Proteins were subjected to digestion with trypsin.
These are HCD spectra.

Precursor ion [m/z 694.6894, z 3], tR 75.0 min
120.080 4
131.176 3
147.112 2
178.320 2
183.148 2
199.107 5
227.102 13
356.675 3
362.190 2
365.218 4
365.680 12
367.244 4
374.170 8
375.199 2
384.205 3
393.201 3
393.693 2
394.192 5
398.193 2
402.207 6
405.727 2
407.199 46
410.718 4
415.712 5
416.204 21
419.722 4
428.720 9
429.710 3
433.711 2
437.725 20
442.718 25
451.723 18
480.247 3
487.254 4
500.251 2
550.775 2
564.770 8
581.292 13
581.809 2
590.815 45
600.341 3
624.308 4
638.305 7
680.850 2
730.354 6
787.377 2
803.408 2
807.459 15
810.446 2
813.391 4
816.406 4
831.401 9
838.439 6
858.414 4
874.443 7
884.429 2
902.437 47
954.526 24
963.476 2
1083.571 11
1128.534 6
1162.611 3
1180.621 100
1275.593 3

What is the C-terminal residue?
K, that is, lysine.

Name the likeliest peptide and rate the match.
PLRESM[Oxidation]TAPEFLITDFAK
Chance of being right: 99%

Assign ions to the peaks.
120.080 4 imm(F)
131.176 3 unknown
147.112 2 y1
178.320 2 unknown
183.148 2 a2
199.107 5 int(PE-CO)
227.102 13 int(PE)
356.675 3 b6-H2O++
362.190 2 unknown
365.218 4 y3
365.680 12 b6++
367.244 4 b3
374.170 8 int(PEF)
375.199 2 unknown
384.205 3 unknown
393.201 3 unknown
393.693 2 unknown
394.192 5 unknown
398.193 2 unknown
402.207 6 unknown
405.727 2 unknown
407.199 46 b7-H2O++
410.718 4 unknown
415.712 5 unknown
416.204 21 b7++
419.722 4 unknown
428.720 9 unknown
429.710 3 unknown
433.711 2 unknown
437.725 20 unknown
442.718 25 b8-H2O++
451.723 18 b8++
480.247 3 y4
487.254 4 int(PEFL)
500.251 2 b9++
550.775 2 unknown
564.770 8 b10++
581.292 13 y5
581.809 2 y10-H2O++
590.815 45 y10++
600.341 3 int(PEFLI)
624.308 4 unknown
638.305 7 b11++
680.850 2 unknown
730.354 6 b6
787.377 2 unknown
803.408 2 a7
807.459 15 y7
810.446 2 unknown
813.391 4 b7-H2O
816.406 4 unknown
831.401 9 b7
838.439 6 b8-CH4SO
858.414 4 y15++
874.443 7 a8
884.429 2 b8-H2O
902.437 47 b8
954.526 24 y8
963.476 2 unknown
1083.571 11 y9
1128.534 6 b10
1162.611 3 y10-H2O
1180.621 100 y10
1275.593 3 b11